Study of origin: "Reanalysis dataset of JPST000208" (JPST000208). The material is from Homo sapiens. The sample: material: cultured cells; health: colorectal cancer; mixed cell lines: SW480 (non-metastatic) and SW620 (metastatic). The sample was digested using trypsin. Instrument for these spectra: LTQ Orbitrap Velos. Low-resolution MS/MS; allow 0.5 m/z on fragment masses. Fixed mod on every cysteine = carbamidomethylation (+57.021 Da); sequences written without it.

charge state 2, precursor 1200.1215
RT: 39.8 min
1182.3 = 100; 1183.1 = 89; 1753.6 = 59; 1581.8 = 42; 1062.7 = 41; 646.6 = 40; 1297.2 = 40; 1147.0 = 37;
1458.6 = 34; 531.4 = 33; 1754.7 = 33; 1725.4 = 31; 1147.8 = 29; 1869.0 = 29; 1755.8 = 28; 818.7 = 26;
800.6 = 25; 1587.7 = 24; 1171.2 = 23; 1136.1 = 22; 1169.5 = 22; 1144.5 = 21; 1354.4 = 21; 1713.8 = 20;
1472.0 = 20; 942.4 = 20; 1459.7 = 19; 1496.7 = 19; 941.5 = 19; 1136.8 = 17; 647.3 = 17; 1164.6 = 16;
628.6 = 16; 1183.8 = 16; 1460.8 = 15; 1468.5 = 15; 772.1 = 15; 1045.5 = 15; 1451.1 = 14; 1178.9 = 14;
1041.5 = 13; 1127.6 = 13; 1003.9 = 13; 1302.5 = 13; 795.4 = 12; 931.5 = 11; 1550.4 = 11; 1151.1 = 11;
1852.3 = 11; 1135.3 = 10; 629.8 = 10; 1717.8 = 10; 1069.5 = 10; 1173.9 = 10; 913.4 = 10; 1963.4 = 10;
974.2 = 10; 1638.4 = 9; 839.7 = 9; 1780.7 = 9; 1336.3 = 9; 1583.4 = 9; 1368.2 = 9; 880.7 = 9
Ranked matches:
#1 KFTGIKHEWQVNGLDDIKDR 0.90
Calculated mass: 2398.2393 Da | Bonds covered: 10 of 19 | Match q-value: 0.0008 | Protein: Cofilin-2 (CFL2, Q9Y281) | Position in protein: 127-146 | Taxon: Homo sapiens
Fragment assignments:
- 531.4: y(4)
- 646.6: y(5)
- 795.4: b(7)-NH3
- 913.4: a(8) or y(8)-H2O
- 931.5: y(8)
- 941.5: b(8)
- 1045.5: y(9)
- 1062.7: y(18)++
- 1127.6: b(9)
- 1136.1: y(19)++
- 1144.5: y(10)
- 1458.6: y(12)
- 1459.7: y(12) isotope
- 1468.5: b(12)
- 1587.7: y(13)
- 1753.6: b(15)
- 1754.7: b(15) isotope
- 1869.0: b(16)